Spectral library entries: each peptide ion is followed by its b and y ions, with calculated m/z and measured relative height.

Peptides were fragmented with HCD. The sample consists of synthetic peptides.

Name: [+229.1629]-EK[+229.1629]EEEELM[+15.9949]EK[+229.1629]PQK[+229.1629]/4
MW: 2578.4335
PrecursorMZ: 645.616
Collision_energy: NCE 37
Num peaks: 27
301.197 82 y3++
358.739 68 b2++
359.213 82 b1+
376.276 246 y1+
423.260 192 b3++
479.826 329 y4++
487.782 219 b4++
504.334 82 y2+
544.347 137 y5++
552.303 260 b5++
601.387 999 y3+
616.824 534 b6++
660.359 123 b10+++
673.366 260 b7++
674.407 55 y7++
735.396 55 b12+++
738.928 27 y8++
741.083 27 y12+++
746.884 41 b8++
811.405 55 b9++
845.513 14 b3+
867.971 14 y10++
974.556 27 b4+
1102.590 178 b12++
1103.599 110 b5+
1232.641 41 b6+
1345.725 27 b7+

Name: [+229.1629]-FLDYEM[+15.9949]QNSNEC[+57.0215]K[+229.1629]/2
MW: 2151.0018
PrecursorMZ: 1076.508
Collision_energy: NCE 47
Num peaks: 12
376.276 250 y1+
377.239 889 b1+
490.323 230 b2+
536.306 190 y2+
605.350 999 b3+
665.349 50 y3+
768.413 110 b4+
779.392 40 y4+
866.424 30 y5+
897.456 120 b5+
980.467 30 y6+
1108.525 10 y7+

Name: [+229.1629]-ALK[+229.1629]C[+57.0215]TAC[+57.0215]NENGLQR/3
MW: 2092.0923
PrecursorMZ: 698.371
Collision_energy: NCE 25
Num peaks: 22
175.119 650 y1+
301.207 206 b1+
303.178 79 y2+
386.278 285 b3++
414.291 143 b2+
466.294 190 b4++
516.817 476 b5++
552.336 587 b6++
587.326 602 y5+
632.351 317 b7++
689.373 333 b8++
753.894 999 b9++
810.916 365 b10++
830.411 222 y7+
839.426 491 b11++
840.411 380 y12++
895.968 396 b12++
896.953 698 y13++
959.998 951 b13++
990.442 317 y8+
1061.479 238 y9+
1322.558 174 y11+

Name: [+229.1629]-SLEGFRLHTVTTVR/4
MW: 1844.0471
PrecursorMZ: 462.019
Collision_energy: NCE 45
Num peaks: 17
175.119 769 y1+
274.187 130 y2+
317.202 589 b1+
375.235 220 y3+
430.286 410 b2+
460.264 999 b6++
476.283 629 y4+
516.806 100 b7++
559.329 250 b3+
575.351 170 y5+
585.335 110 b8++
615.359 20 y10++
616.350 240 b4+
676.399 70 y6+
763.419 160 b5+
813.458 30 y7+
919.520 20 b6+

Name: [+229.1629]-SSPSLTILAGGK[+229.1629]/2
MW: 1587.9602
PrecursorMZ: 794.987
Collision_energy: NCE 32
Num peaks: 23
317.202 569 b1+
376.276 999 y1+
404.234 989 b2+
433.297 300 y2+
490.319 939 y3+
501.331 60 y8++
561.356 899 y4+
588.319 270 b4+
636.890 80 y11++
674.440 949 y5+
701.403 490 b5+
787.524 390 y6+
802.451 599 b6+
888.572 470 y7+
915.535 559 b7+
1001.656 140 y8+
1028.619 569 b8+
1088.688 150 y9+
1099.656 509 b9+
1156.677 160 b10+
1185.740 929 y10+
1213.699 150 b11+
1272.772 300 y11+

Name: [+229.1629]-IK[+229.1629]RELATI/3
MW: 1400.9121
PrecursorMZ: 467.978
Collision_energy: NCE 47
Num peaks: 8
132.102 888 y1+
233.150 555 y2+
343.254 518 b1+
350.760 999 b2++
428.810 111 b3++
493.332 370 b4++
530.340 111 y7++
549.874 148 b5++

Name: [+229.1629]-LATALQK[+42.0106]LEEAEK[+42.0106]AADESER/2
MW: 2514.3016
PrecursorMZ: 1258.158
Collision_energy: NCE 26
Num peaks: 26
175.119 340 y1+
304.162 80 y2+
343.254 430 b1+
391.194 300 y3+
414.291 400 b2+
515.339 310 b3+
520.236 999 y4+
586.376 400 b4+
635.263 380 y5+
699.460 549 b5+
706.300 370 y6+
777.337 400 y7+
827.519 460 b6+
947.443 340 y8+
997.624 480 b7+
1076.485 200 y9+
1110.708 390 b8+
1147.523 390 y10+
1239.751 320 b9+
1276.565 230 y11+
1368.794 220 b10+
1405.608 210 y12+
1439.831 100 b11+
1518.692 180 y13+
1568.873 130 b12+
1688.797 150 y14+

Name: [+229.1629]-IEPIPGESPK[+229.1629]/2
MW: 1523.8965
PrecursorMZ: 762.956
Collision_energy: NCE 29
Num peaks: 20
343.254 330 b1+
376.276 50 y1+
422.242 110 y6++
472.297 999 b2+
473.328 360 y2+
527.311 30 y8++
560.361 280 y3+
569.350 70 b3+
591.832 40 y9++
682.434 729 b4+
689.403 30 y4+
746.425 50 y5+
779.486 10 b5+
836.508 10 b6+
843.477 979 y6+
956.561 30 y7+
965.551 200 b7+
1052.583 170 b8+
1053.614 669 y8+
1182.657 190 y9+

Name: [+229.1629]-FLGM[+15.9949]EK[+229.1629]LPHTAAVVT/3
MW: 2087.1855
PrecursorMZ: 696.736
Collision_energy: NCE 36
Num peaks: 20
110.071 70 imm. H
120.066 30 y1+
219.134 70 y2+
377.239 60 b1+
490.323 50 b2+
547.344 70 b3+
561.324 749 y6+
590.844 420 b6++
633.393 180 y10++
647.386 999 b7++
694.380 20 b4+
695.912 30 b8++
764.442 90 b9++
795.436 10 y8+
814.965 20 b10++
823.422 20 b5+
850.484 40 b11++
886.003 60 b12++
935.537 10 b13++
1293.764 10 b7+

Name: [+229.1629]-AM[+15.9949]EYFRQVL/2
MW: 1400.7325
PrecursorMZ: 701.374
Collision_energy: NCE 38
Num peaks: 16
132.102 228 y1+
231.170 298 y2+
301.207 999 b1+
359.229 105 y3+
448.243 123 b2+
515.330 175 y4+
522.263 508 b6++
577.285 473 b3+
586.292 193 b7++
635.826 105 b8++
662.398 210 y5+
740.349 491 b4+
825.462 596 y6+
887.417 175 b5+
954.504 368 y7+
1101.540 70 y8+